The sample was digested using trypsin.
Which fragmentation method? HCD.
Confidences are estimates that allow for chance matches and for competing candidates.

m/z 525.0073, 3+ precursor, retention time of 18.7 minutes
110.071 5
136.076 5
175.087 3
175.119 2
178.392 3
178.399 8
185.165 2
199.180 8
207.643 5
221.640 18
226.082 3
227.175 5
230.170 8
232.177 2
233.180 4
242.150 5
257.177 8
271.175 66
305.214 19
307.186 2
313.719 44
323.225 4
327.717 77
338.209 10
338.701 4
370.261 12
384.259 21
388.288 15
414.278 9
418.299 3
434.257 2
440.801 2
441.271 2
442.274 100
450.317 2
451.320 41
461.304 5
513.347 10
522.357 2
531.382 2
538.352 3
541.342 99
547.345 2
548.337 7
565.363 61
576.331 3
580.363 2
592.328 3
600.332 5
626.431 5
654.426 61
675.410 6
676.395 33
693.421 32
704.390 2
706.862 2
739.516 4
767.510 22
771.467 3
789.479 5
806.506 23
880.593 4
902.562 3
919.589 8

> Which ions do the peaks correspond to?
y(1) = 451.320, y(2) = 565.363, y(3) = 693.421, y(4) = 806.506, y(5) = 919.589, b(1) = 442.274, b(1)(2+) = 221.640, b(2) = 541.342, b(2)(2+) = 271.175, b(3) = 654.426, b(3)(2+) = 327.717, b(4) = 767.510, b(4)(2+) = 384.259, b(5) = 880.593, b(5)(2+) = 440.801, y(2)-17 = 548.337, y(3)-18 = 675.410, y(3)-17 = 676.395, y(3)-17(2+) = 338.701, y(4)-17 = 789.479, y(5)-17 = 902.562, a(1) = 414.278, a(2) = 513.347, a(3) = 626.431, a(4) = 739.516, internal II-28 = 199.180, internal II = 227.175, internal LQ = 242.150, immonium H = 110.071, tag ion = 305.214

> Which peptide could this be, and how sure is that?
[TMTpro]-HVIILQNK[TMTpro] (prob. 0.99)